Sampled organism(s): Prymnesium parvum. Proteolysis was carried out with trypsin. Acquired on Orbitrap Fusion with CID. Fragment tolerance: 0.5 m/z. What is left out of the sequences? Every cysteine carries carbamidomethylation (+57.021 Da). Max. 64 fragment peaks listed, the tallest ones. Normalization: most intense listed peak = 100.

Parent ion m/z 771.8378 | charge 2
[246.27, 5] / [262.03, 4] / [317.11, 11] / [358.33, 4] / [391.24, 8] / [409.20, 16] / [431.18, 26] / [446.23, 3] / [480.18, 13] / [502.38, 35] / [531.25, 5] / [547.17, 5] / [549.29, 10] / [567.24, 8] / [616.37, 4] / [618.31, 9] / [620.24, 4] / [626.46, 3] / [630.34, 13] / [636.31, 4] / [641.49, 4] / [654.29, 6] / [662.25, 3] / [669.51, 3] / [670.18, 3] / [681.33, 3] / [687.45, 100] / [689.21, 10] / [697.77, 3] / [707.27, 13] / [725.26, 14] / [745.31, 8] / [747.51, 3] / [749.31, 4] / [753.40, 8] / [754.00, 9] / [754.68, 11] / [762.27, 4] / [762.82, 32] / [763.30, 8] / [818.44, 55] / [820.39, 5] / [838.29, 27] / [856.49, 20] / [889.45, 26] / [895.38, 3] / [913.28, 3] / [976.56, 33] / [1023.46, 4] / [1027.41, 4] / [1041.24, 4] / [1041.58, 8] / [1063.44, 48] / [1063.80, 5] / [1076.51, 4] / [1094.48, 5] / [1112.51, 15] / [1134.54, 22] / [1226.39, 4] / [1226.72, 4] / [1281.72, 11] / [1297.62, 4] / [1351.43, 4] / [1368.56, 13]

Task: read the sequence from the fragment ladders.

The precursor at m/z 771.8378 with charge 2+ has a neutral mass of 1541.661 Da.

y ladder (C-terminus first), start = water + proton (19.018):
y2 246.27: +227.25 = maybe A + R, or K/Q + V, or L/I + N; order not shown
y3 317.11: +70.84 = A
y4 431.18: +114.07 = N
y5 502.38: +71.20 = A
y6 630.34: +127.96 = K/Q
y7 687.45: +57.11 = G
y8 818.44: +130.99 = M
y9 889.45: +71.01 = A
y10 976.56: +87.11 = S
y11 1063.44: +86.88 = S
y12 1134.54: +71.10 = A
y13 1281.72: +147.18 = F
From: last y ion; to: whole peptide (MH+); difference: 260.95 = maybe C(+57.02) + T, or F + N, or M(+15.99) + N; order not shown

The b ions, taken from the N-terminus, build up from a proton (1.007):
b2 262.03: +261.02 = maybe C(+57.02) + T, or F + N, or M(+15.99) + N; order not shown
b3 409.20: +147.17 = F
b4 480.18: +70.98 = A
b5 567.24: +87.06 = S
b6 654.29: +87.05 = S
b7 725.26: +70.97 = A
b8 856.49: +131.23 = M
b9 913.28: +56.79 = G
b11 1112.51: +199.23 = maybe A + K/Q; order not shown
b12 1226.39: +113.88 = N
b13 1297.62: +71.23 = A
b14 1368.56: +70.94 = A
Interval from the last b ion to the full peptide (MH+ less H2O): 156.10 = R

Result: (261.02 Da)FASSAMG(K/Q)ANAAR, incomplete where a mass is shown.

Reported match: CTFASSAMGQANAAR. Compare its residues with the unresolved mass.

- C(cam)T: calculated 261.078, observed 261.02
Peptide mass: 1541.671 Da (calculated).

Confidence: secure, 99%
Ions assigned:
* 246.27 = y2
* 262.03 = b2
* 317.11 = y3
* 391.24 = b3-H2O
* 409.20 = b3
* 431.18 = y4
* 480.18 = b4
* 502.38 = y5
* 549.29 = b5-H2O
* 567.24 = b5
* 630.34 = y6
* 636.31 = b6-H2O
* 641.49 = y13²⁺
* 654.29 = b6
* 687.45 = y7
* 707.27 = b7-H2O
* 725.26 = b7
* 762.82 = precursor-H2O²⁺
* 818.44 = y8
* 838.29 = b8-H2O
* 856.49 = b8
* 889.45 = y9
* 895.38 = b9-H2O
* 913.28 = b9
* 976.56 = y10
* 1023.46 = b10-H2O
* 1063.44 = y11
* 1094.48 = b11-H2O
* 1112.51 = b11
* 1134.54 = y12
* 1226.39 = b12
* 1281.72 = y13
* 1297.62 = b13
* 1368.56 = b14